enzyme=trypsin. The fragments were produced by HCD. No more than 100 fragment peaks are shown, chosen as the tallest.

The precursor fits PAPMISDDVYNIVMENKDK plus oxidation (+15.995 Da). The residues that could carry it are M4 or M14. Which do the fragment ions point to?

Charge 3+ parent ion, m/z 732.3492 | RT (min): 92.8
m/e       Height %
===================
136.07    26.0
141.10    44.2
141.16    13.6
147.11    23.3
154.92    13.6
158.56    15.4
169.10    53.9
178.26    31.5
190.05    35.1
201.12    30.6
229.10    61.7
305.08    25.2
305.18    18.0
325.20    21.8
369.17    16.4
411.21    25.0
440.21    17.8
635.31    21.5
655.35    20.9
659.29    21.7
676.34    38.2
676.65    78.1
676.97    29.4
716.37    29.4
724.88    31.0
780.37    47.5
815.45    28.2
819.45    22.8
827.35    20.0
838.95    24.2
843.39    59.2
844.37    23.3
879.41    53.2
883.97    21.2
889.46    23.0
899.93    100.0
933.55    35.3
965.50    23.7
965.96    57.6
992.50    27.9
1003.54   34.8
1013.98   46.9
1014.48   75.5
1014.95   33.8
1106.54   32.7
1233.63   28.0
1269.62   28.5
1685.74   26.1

The modification is assigned to M14: PAPMISDDVYNIVM[Oxidation]ENKDK. Putting the modification on M14 matches y14++ at 843.39, y7 at 879.41 and y15++ at 899.93; putting it on M4 does not.

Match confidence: 0.99
Fragment annotation:
147.11 → y1
780.37 → y6
879.41 → y7
440.21 → y7++
992.50 → y8
1106.54 → y9
1269.62 → y10
635.31 → y10++
1685.74 → y14
843.39 → y14++
899.93 → y15++
1013.98 → y17++
169.10 → b2
827.35 → b8
676.34 → y11-NH3++
141.10 → a2
136.07 → imm. Y
1014.48 → y17++ isotope